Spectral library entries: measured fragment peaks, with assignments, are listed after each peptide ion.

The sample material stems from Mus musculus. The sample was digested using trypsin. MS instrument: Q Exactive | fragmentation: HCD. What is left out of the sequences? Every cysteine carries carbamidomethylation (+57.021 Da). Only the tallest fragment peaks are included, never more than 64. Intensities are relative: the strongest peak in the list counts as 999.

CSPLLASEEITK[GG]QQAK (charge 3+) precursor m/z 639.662
133.043	205	a1
136.075	561	?
147.113	200	y1
157.061	530	?
183.149	653	internal PL-CO
207.112	140	?
211.144	673	internal PL
217.082	173	internal SE
220.075	941	a2
248.070	312	b2
324.226	200	internal PLL
395.266	163	internal PLLA
571.288	173	b5
673.847	185	y11²⁺
716.404	268	y5
817.450	999	y6
835.459	675	y14²⁺
930.533	508	y7
1059.578	248	y8
1275.643	277	y10
Probability: 98%

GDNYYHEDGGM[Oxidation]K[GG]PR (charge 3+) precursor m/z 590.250
127.050	782	?
129.102	87	?
136.076	454	immonium Y
145.060	393	a2
147.112	142	?
173.055	456	b2
175.119	151	y1
233.094	154	?
240.097	75	?
247.108	276	?
250.119	261	?
265.118	143	?
267.107	116	internal HE
272.171	999	y2
287.099	148	b3
299.179	75	?
301.128	538	internal YH
387.129	91	?
389.252	120	?
403.163	139	?
405.141	88	?
422.169	115	?
430.173	89	internal YHE
469.227	89	?
514.313	501	y3
532.225	90	?
546.558	88	?
546.762	428	y9-CH4SO²⁺
569.750	120	y9-H2O²⁺
578.763	905	y9²⁺
628.293	264	y10-CH4SO²⁺
631.370	114	?
631.784	89	?
651.287	96	y10-H2O²⁺
660.294	584	y10²⁺
665.294	90	?
709.827	97	y11-CH4SO²⁺
711.389	108	y6-CH4SO
718.370	125	y5
719.374	151	?
731.483	149	?
741.822	390	y11²⁺
775.386	293	y6
799.340	92	?
818.438	104	?
826.419	291	y7-CH4SO
887.492	90	?
890.416	433	y7
919.484	130	?
955.461	334	y8-CH4SO
1019.451	407	y8
1092.513	91	y9-CH4SO
1156.529	94	y9
Probability: 99%

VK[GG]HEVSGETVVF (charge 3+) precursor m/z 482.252
102.055	94	immonium E
104.053	22	?
110.071	69	immonium H
120.081	999	immonium F
129.102	91	?
130.065	21	?
131.070	23	?
133.086	82	?
136.076	59	?
141.102	22	?
143.118	20	?
147.113	21	?
149.059	19	?
166.086	877	y1
173.128	118	internal TV-CO
175.096	36	?
175.119	52	?
177.112	47	?
187.071	54	internal GE
187.144	83	?
201.124	69	internal TV
213.087	60	?
215.138	22	?
265.154	138	y2
270.108	39	?
271.140	21	?
272.171	21	?
274.102	35	internal SGE
357.139	51	?
371.229	79	?
375.151	42	internal SGET
383.227	50	?
472.290	92	?
476.743	39	?
490.744	85	b8²⁺
491.735	40	?
517.765	34	?
518.266	45	?
518.757	23	?
519.259	44	?
527.271	38	?
532.262	380	b9-H2O²⁺
541.267	301	b9²⁺
551.316	21	?
559.282	36	?
567.801	41	?
568.296	57	?
575.997	22	?
576.802	57	?
581.794	86	b10-H2O²⁺
590.805	39	b10²⁺
603.326	85	?
608.317	43	b4
629.269	19	?
702.392	59	?
707.383	116	b5
742.348	52	?
794.410	61	b6
980.481	79	b8
1063.517	137	b9-H2O
1081.527	95	b9
1082.516	50	?
1162.563	43	?
1180.585	44	b10
Probability: 99%